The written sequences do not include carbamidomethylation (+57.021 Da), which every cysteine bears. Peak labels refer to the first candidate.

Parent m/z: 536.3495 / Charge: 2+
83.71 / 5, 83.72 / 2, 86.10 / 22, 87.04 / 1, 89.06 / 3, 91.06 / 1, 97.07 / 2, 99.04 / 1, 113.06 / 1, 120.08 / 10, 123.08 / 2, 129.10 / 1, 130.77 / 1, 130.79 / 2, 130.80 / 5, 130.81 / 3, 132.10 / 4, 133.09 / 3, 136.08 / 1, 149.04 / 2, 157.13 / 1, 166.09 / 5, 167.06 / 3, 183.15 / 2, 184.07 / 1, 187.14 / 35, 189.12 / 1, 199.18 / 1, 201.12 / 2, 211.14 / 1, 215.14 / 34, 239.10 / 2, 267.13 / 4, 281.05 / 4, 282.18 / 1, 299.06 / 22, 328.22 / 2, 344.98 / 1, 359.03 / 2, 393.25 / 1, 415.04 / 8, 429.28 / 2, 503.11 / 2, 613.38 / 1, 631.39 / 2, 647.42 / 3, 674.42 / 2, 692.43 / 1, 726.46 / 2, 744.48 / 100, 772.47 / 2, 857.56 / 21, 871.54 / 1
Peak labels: 132.10 y1; 647.42 y5; 744.48 y6; 857.56 y7; 429.28 y7 2+; 215.14 b2; 328.22 b3; 187.14 a2; 183.15 internal-LP-CO; 211.14 internal-LP; 613.38 internal-PLRVF; 86.10 imm L/I; 120.08 imm F
Possible identities:
* TLLPLRVFL (high)
Molecular formula: C53H90N12O11
Monoisotopic mass: 1070.6852 Da
Error: -0.7 ppm
Matched intensity: 69%
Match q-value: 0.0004
Protein's organism: Homo sapiens
Precursor neutral mass: 1070.684 Da
Stretches of unproven order: T1-L2, L5-F8

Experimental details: Taxonomy: Homo sapiens. Sample conditions: strain: Fibro-iPSC; material: cells; treatment: interferon gamma; dose: 40 ng/mL; time: 72 hours; extract: MHC class I immunoprecipitation (W6/32). Measurement was carried out with no protease digestion. Run on Q Exactive HF.